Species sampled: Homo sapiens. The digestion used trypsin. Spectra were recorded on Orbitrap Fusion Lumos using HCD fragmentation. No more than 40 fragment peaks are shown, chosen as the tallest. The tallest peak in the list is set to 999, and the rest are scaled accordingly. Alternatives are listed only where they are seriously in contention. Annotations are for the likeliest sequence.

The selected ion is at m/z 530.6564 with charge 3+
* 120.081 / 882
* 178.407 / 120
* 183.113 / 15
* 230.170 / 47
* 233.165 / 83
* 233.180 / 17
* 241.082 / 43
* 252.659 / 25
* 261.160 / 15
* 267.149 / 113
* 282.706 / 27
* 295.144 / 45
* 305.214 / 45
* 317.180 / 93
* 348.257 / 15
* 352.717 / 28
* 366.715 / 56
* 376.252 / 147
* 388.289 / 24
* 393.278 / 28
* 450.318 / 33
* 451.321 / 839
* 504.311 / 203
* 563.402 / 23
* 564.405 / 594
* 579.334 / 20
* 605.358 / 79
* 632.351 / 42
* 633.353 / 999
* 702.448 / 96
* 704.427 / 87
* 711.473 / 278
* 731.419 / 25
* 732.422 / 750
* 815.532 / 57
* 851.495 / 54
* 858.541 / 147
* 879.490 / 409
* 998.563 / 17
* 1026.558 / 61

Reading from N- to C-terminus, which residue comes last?
Lysine (K)

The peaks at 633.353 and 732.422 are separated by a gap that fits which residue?
Observed difference: 99.069. Matching residue: valine (V). Residue mass: 99.068.

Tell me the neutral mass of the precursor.
Taking the proton mass 1.00728 off the m/z and then multiplying by 3 gives 1588.947 Da.

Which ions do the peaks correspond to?
451.321 [y(1) +K(tmtpro)], 564.405 [y(2) +L], 282.706 [y(2)^2], 711.473 [y(3) +F], 858.541 [y(4) +F], 376.252 [b(1) +(tmtpro)-A], 504.311 [b(2) +Q], 633.353 [b(3) +E], 732.422 [b(4) +V], 879.490 [b(5) +F], 1026.558 [b(6) +F], 348.257 [a(1)], 605.358 [a(3)], 704.427 [a(4)], 851.495 [a(5)], 998.563 [a(6)], 233.165 [int. FL-CO], 261.160 [int. FL], 267.149 [int. FF-CO], 295.144 [int. FF], 120.081 [immonium F], 305.214 [intact tag]

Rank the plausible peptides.
(tmtpro)-AQEVFFLK(tmtpro) - confident

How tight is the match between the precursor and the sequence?
Calc. m/z 530.6564, error 0.0 ppm.

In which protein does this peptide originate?
Programmed cell death 6-interacting protein (PDCD6IP, Q8WUM4), residues 195 to 202.

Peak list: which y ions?
y1, y2, y3 and y4.

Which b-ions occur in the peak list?
b1, b2, b3, b4, b5 and b6.